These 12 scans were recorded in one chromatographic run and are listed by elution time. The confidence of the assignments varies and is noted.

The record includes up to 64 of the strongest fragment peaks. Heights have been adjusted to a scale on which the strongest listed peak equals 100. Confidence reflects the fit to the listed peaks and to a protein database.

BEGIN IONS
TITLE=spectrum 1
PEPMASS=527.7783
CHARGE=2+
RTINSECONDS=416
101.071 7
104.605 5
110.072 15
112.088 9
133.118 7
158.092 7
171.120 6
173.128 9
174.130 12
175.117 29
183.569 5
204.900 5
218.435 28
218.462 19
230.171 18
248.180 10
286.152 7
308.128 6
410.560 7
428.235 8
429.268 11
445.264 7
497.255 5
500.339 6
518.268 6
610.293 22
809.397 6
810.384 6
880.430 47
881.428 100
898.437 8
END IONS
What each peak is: nothing assigned
Suggested sequence: no peptide assigned

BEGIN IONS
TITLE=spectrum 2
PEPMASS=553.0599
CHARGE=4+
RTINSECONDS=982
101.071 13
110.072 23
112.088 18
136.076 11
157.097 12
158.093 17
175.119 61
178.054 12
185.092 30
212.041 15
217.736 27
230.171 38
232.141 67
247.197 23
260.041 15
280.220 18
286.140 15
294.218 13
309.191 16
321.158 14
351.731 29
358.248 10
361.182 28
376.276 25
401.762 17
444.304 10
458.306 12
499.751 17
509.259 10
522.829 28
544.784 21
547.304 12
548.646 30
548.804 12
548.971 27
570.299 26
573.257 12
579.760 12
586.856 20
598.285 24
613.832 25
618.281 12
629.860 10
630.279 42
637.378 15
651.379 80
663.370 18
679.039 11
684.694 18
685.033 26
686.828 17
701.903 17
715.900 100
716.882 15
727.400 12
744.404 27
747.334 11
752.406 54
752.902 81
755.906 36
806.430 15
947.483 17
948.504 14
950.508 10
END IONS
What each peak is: y1 +R at 175.119 | y5 at 570.299 | b1²⁺ +(tmt)-K(tmt) at 294.218 | b2²⁺ +D at 351.731 | b8²⁺ at 629.860 | b11³⁺ +QPR at 547.304 | b15³⁺ at 679.039 | y1-NH3 at 158.093 | y7-NH3 at 806.430 | y10-NH3²⁺ at 544.784 | parent-NH3⁴⁺ at 548.804 | immonium Q at 101.071 | immonium R-NH3 at 112.088 | tag ion at 230.171
Suggested sequence: (tmt)-K(tmt)DTSVDPGQPRPPSNR
How sure: 35%

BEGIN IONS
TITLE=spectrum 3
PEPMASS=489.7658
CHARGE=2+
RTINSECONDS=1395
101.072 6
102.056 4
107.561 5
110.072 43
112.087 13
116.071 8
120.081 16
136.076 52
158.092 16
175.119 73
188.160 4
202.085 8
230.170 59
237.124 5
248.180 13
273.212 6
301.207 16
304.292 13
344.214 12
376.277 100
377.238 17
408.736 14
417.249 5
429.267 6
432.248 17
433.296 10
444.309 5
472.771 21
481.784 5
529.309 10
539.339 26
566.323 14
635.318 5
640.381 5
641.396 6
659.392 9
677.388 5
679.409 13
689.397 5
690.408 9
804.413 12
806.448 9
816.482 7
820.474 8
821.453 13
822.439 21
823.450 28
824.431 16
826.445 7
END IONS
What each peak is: nothing assigned
Suggested sequence: no reliable match

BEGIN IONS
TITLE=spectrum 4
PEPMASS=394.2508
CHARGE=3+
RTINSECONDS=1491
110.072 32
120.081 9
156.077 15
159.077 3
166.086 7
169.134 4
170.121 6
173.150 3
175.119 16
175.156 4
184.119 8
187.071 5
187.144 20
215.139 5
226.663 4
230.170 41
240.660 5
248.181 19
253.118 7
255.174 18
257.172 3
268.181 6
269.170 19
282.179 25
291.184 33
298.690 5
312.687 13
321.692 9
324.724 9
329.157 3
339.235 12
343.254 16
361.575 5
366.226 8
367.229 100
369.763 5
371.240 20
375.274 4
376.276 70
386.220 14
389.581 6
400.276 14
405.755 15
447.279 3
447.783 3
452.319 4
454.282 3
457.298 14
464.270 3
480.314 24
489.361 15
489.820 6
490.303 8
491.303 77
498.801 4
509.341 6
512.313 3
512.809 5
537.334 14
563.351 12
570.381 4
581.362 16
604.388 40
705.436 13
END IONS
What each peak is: y1 +R at 175.119 | y3 +PV at 371.240 | b1 +(tmt)-L at 343.254 | b5²⁺ at 405.755 | b6²⁺ +P at 454.282 | b4-H2O²⁺ at 339.235 | tag ion at 230.170
Suggested sequence: (tmt)-LPVRDPVR
How sure: 55%

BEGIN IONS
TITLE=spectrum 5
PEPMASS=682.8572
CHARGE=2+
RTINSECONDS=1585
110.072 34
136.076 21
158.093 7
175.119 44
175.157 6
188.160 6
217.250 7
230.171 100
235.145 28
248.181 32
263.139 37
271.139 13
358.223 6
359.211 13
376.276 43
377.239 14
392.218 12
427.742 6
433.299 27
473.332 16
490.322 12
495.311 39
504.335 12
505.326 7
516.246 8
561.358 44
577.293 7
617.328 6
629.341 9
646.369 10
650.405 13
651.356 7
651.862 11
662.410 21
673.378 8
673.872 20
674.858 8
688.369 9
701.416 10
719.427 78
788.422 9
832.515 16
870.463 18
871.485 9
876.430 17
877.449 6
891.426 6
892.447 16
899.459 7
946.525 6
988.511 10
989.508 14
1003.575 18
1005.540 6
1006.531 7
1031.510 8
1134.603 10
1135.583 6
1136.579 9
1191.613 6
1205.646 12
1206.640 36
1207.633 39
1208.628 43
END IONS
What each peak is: y1 +R at 175.119 | y5 at 577.293 | y9 at 891.426 | b5 at 673.378 | b6 +D at 788.422 | y1-NH3 at 158.093 | b7-H2O at 899.459 | tag ion at 230.171
Suggested sequence: (tmt)-MLGAADESSVR
How sure: 50%

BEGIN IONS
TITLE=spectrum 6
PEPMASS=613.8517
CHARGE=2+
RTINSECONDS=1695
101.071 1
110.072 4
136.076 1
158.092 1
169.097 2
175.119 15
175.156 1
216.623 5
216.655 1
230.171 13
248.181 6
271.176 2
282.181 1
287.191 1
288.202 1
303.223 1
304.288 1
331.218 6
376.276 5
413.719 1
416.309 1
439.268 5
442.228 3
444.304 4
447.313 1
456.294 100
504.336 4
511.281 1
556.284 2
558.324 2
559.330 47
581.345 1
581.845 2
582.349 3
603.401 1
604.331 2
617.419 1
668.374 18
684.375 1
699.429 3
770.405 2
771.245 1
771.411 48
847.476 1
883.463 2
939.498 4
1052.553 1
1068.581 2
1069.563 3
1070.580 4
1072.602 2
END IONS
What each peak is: y1 +R at 175.119 | y2 +I at 288.202 | y4 +PA at 456.294 | y6 +PD at 668.374 | b1 +(tmt)-T at 331.218 | b2 +L at 444.304 | b3 +D at 559.330 | b5 +PD at 771.411 | b7 +PA at 939.498 | y1-NH3 at 158.092 | y2-NH3 at 271.176 | y4-NH3 at 439.268 | a1 at 303.223 | a2 at 416.309 | internal PA at 169.097 | internal PAI at 282.181 | tag ion at 230.171
Suggested sequence: (tmt)-TLDPDPAIR
How sure: 90%
Calculated monoisotopic mass: 1225.6869 Da
Precursor mass error: +1.6 ppm
Intensity explained: 78%
Bonds covered: 6 of 8
From protein: Exportin-2 (Cse1l, A0ABK0L107)

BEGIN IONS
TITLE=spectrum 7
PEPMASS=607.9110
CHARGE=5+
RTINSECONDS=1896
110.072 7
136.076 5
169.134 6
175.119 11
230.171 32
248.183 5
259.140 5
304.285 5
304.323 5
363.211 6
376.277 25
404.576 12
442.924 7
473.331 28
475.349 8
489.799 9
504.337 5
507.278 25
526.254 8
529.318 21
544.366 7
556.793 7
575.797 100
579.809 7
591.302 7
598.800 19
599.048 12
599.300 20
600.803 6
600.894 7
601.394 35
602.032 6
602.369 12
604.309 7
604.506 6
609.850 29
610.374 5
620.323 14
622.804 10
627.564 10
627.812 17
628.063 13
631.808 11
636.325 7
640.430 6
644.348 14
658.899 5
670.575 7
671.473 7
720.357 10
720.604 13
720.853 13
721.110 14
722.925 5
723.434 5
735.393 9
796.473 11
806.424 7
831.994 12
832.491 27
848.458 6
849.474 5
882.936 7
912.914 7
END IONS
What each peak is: nothing assigned
Suggested sequence: no reliable match

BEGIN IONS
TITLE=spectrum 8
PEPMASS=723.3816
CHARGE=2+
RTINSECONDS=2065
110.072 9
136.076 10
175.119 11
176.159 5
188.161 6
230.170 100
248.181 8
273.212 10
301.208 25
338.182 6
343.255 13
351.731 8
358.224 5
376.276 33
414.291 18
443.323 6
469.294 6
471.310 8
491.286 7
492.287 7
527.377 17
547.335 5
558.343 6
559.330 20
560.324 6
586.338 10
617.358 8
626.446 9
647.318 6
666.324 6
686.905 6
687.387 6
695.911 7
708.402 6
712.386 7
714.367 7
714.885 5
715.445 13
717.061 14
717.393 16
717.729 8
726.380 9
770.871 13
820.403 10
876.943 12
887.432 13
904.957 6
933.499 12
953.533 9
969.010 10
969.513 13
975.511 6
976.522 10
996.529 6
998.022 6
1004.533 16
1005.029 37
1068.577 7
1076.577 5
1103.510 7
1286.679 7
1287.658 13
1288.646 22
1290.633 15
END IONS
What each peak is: nothing assigned
Suggested sequence: not identified

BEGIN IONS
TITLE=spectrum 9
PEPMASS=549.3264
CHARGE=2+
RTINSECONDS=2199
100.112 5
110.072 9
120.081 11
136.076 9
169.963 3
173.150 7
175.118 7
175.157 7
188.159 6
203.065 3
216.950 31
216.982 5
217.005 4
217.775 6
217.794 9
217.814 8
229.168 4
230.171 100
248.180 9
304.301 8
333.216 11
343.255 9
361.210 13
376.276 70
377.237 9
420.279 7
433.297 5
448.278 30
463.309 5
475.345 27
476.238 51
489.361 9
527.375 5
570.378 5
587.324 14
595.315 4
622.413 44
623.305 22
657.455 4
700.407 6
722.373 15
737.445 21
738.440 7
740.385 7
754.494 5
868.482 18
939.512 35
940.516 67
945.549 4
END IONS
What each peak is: nothing assigned
Suggested sequence: no confident match

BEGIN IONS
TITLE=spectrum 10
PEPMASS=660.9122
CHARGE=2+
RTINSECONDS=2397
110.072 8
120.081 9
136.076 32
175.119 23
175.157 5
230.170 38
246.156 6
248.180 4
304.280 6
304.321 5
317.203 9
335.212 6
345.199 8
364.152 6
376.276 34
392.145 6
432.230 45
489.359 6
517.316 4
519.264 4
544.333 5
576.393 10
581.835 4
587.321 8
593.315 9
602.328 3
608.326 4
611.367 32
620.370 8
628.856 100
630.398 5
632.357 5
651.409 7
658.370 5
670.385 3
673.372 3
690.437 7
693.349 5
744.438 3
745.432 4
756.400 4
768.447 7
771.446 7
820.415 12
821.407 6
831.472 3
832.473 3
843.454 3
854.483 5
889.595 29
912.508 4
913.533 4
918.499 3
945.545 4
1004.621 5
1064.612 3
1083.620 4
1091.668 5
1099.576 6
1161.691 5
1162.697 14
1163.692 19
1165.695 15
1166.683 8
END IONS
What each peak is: y1 +K(tmt) at 376.276 | y2 +L at 489.359 | y6 at 889.595 | b1 +(tmt)-D at 345.199 | b2 +S at 432.230 | b3 +S at 519.264 | b4 +L at 632.357 | b6 +SL at 832.473 | b7 +L at 945.545 | a1 at 317.203 | tag ion at 230.170
Suggested sequence: (tmt)-DSSLSLLK(tmt)
How sure: 40%
Could also be: (tmt)-DSSLLSLK(tmt) 10%; (tmt)-VSESLSLK(tmt) 5%

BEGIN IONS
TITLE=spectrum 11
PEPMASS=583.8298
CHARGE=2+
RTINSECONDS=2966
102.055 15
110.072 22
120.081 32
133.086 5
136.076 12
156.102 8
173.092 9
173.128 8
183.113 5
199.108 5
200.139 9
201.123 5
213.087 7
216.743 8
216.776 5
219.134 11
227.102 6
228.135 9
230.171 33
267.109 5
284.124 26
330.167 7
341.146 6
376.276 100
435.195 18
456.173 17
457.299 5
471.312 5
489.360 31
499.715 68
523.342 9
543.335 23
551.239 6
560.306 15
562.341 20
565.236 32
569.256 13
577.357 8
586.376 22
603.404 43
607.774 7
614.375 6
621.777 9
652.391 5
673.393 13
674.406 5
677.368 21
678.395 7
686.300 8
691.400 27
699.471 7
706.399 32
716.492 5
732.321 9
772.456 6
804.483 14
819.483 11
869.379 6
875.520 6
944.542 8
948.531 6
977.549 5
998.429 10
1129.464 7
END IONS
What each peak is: nothing assigned
Suggested sequence: not identified

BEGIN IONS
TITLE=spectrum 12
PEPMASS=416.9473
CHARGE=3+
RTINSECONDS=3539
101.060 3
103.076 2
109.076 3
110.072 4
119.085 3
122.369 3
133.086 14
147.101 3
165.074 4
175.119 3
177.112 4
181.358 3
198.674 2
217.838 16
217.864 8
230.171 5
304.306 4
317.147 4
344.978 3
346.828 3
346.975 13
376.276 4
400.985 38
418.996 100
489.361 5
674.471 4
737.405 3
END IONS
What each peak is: nothing assigned
Suggested sequence: no reliable match

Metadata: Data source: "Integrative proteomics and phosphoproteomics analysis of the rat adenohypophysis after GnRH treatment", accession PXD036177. Sample organism: Rattus norvegicus. Digestion enzyme: trypsin. The peptide ions were fragmented by HCD; the mass spectrometer was Q Exactive HF.